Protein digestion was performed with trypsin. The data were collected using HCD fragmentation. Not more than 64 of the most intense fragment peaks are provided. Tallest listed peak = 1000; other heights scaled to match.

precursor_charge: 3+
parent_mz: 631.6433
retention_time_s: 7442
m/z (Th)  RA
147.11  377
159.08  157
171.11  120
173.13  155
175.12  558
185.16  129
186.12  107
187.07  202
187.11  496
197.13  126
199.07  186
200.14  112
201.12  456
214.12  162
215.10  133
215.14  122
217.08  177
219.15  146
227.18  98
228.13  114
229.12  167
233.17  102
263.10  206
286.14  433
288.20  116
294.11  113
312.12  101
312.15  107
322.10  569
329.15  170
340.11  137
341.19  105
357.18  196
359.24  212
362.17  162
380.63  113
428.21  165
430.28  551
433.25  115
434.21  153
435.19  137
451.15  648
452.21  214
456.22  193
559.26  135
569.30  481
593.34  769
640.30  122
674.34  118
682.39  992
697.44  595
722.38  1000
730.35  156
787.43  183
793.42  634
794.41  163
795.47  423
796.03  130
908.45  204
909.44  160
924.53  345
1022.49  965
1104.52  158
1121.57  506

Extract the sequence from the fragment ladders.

At charge 3+, a precursor m/z of 631.6433 gives a neutral mass of 1891.908 Da.

Here is the y series, read from the C-terminus and starting from water plus a proton (19.018):
y1 175.12: +156.10 = R
y2 288.20: +113.08 = L/I
y3 359.24: +71.04 = A
y4 430.28: +71.04 = A
y5 593.34: +163.06 = Y
y6 722.38: +129.04 = E
y7 793.42: +71.04 = A
y8 908.45: +115.03 = D
y9 1022.49: +114.04 = N
y10 1121.57: +99.08 = V
Going from the last y ion to the whole peptide (MH+): 771.35 = unidentified residues

b series, reading in from the N-terminus, initial value a proton (1.007):
b ion 187.07: +186.06 = a gap, perhaps W, or A + D, or E + G
b ion 286.14: +99.07 = V
b ion 357.18: +71.04 = A
b ion 428.21: +71.03 = A
b ion 559.26: +131.05 = M

Joining the ladders at b 559.26 and y 1121.57: 213.09 = a gap, perhaps N + V

So far the sequence reads (186.06 Da)VAAM(213.09 Da)VNDAEYAALR, with masses in place of the unread parts. Mass does not tell L from I, so L stands for either.

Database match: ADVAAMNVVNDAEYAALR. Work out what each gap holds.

186.06 Da is AD, whose residues add up to 186.064.
213.09 Da is NV, whose residues add up to 213.111.
Total: 1891.910 Da calculated, 1891.908 Da from the precursor.

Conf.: firm
Peak annotations:
y6	722.38
y9	1022.49
y5	593.34
y7	793.42
y1	175.12
y4	430.28
y10	1121.57
b3	286.14
y3	359.24
y8	908.45
b2	187.07
b4	357.18
internal VND	329.15
b5	428.21
y10-NH3	1104.52
a2	159.08
internal AEYA	435.19
b6	559.26
y2	288.20